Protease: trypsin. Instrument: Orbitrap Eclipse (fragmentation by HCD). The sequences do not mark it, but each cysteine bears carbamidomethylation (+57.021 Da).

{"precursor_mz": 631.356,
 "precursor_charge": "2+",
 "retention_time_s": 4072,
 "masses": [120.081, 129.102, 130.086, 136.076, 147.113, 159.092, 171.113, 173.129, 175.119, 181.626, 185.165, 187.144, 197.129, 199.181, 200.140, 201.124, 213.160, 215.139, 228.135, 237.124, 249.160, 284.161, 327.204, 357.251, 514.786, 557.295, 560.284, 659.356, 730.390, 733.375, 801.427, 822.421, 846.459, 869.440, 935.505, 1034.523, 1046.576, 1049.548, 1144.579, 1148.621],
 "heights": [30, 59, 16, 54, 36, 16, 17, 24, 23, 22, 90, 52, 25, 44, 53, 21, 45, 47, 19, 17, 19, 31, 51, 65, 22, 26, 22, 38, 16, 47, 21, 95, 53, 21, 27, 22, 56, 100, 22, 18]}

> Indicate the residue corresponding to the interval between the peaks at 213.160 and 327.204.
A gap of 114.044 fits asparagine (N), residue mass 114.043.

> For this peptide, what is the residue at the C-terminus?
Lysine (K)

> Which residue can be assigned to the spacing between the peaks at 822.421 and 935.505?
The gap equals 113.084 and corresponds to leucine or isoleucine (L/I), which has a residue mass of 113.084.

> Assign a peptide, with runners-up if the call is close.
LVNIYNGMPLK
Confidence: 99%
Close rivals: n/a

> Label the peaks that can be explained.
ion	m/z
y(9)	1049.548
y(7)	822.421
a(2)	185.165
y(3)	357.251
y(1)-18	129.102
immonium Y	136.076
b(3)	327.204
b(2)	213.160
y(6)	659.356
y(1)	147.113
y(8)	935.505
int(NI)	228.135
y(10)	1148.621
y(1)-17	130.086
Probably mixed in: AKELDPTNMTYITNQAAVHFEK, 4+, precursor 631.07. Ions: b(2) 200.140, b(5) 557.295, y(4) 560.284, y(6) 730.390, y(7) 801.427, b(8) 869.440, y(10) 1144.579